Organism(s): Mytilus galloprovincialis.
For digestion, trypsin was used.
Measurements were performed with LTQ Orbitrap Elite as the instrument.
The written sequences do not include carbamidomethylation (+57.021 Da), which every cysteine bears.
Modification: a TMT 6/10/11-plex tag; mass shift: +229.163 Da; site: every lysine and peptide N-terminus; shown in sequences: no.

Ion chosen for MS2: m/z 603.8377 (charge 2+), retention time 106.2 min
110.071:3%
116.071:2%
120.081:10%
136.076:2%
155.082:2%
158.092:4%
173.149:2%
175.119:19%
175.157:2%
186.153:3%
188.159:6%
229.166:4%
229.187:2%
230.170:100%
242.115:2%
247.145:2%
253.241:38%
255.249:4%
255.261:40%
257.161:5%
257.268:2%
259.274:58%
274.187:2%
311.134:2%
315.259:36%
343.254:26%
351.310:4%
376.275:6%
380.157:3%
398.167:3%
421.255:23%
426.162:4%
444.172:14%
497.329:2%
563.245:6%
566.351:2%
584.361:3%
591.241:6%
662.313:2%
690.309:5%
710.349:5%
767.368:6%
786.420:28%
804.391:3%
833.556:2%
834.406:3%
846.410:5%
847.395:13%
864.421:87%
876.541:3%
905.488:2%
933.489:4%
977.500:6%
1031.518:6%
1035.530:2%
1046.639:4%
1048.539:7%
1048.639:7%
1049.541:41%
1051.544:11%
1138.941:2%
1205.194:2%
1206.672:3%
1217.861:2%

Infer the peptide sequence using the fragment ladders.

Precursor: m/z 603.8377; charge: 2+; neutral mass: 1205.661 Da.

The y ions, taken from the C-terminus, build up from water plus a proton (19.018):
y1 175.119: +156.101 = R
y2 274.187: +99.068 = V
y3 421.255: +147.068 = F
y? 710.349: +289.094 = a stretch of undetermined residues
y? 767.368: +57.019 = G
y? 864.421: +97.053 = P
Whole peptide (MH+) minus the last y ion: 342.25 = L/I with the terminal +229.16

Beginning at a proton (1.007), read the b ions from the N-terminus:
b1 343.254: +342.247 = L/I with the terminal +229.16
b3 497.329: +154.075 = a gap consistent with G + P
b4 584.361: +87.032 = S
b6 786.420: +202.059 = a gap consistent with A + M, or D + S
b7 933.489: +147.069 = F
From the last b ion to the whole peptide (MH+ - H2O): 255.17 = a gap consistent with R + V

These singly charged ions give only part of the sequence: LPGS[gap 202.059]FVR. L = Leu or Ile.

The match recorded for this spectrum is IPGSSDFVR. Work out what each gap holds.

202.059: SD, 202.059 by calculation
Its calculated mass is 1205.661 Da, and the precursor gives 1205.661.

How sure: 99%
Peak identities: imm(F) = 120.081 | y1-NH3 = 158.092 | y1 = 175.119 | cleaved tag = 230.170 | PGS internal = 242.115 | y2-NH3 = 257.161 | y2 = 274.187 | a1 = 315.259 | b1 = 343.254 | y3 = 421.255 | PGSSD internal = 444.172 | b3 = 497.329 | b4-H2O = 566.351 | b4 = 584.361 | PGSSDF internal = 591.241 | y6 = 710.349 | y7 = 767.368 | b6 = 786.420 | y8-H2O = 846.410 | y8-NH3 = 847.395 | y8 = 864.421 | a7 = 905.488 | b7 = 933.489 | p = 1206.672